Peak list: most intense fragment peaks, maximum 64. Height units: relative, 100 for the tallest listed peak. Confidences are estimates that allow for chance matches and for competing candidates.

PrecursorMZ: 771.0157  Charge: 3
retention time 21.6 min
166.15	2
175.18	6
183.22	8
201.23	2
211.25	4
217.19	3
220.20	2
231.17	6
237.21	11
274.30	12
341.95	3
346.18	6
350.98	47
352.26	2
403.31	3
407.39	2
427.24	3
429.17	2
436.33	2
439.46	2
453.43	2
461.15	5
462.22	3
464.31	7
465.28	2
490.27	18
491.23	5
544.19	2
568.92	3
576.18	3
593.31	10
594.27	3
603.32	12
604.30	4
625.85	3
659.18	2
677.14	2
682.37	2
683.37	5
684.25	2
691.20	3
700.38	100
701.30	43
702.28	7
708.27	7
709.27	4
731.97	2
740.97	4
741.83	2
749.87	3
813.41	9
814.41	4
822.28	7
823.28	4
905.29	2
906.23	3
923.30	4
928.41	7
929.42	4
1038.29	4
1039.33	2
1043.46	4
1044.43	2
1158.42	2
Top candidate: VHNIEDNTDDDDDLPLSEVR (confidence 0.99)
Formula: C94H147N27O41 | Intensity explained: 76% | Protein match: Integrator complex subunit 3 (IntS3, Q7PLS8) | Protein positions: 554-573 | Observed mass: 2310.025 Da
Peak annotations:
166.15	2 ?
175.18	6 y1
183.22	8 ?
201.23	2 ?
211.25	4 ?
217.19	3 ?
220.20	2 ?
231.17	6 ?
237.21	11 b2
274.30	12 y2
341.95	3 ?
346.18	6 ?
350.98	47 b3 or y6++
352.26	2 ?
403.31	3 y3
407.39	2 ?
427.24	3 ?
429.17	2 ?
436.33	2 ?
439.46	2 ?
453.43	2 ?
461.15	5 ?
462.22	3 ?
464.31	7 b4
465.28	2 b4 M+1
490.27	18 y4
491.23	5 y4 M+1
544.19	2 ?
568.92	3 ?
576.18	3 ?
593.31	10 b5
594.27	3 b5 M+1
603.32	12 y5
604.30	4 y5 M+1
625.85	3 ?
659.18	2 ?
677.14	2 ?
682.37	2 y6-H2O
683.37	5 ?
684.25	2 ?
691.20	3 ?
700.38	100 y6
701.30	43 y6 M+1
702.28	7 ?
708.27	7 b6
709.27	4 b6 M+1
731.97	2 ?
740.97	4 ?
741.83	2 ?
749.87	3 b13++
813.41	9 y7
814.41	4 y7 M+1
822.28	7 b7
823.28	4 b7 M+1
905.29	2 ?
906.23	3 ?
923.30	4 b8
928.41	7 y8
929.42	4 y8 M+1
1038.29	4 ?
1039.33	2 ?
1043.46	4 y9
1044.43	2 y9 M+1
1158.42	2 y10

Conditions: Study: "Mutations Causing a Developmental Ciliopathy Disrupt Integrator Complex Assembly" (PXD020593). Species listed for the study: Drosophila melanogaster and Homo sapiens. Sample conditions: strain: S2. Enzymatic digestion was performed using trypsin. For these measurements the instrument was Orbitrap Fusion. The fragment scans are low resolution (about ±0.5 m/z).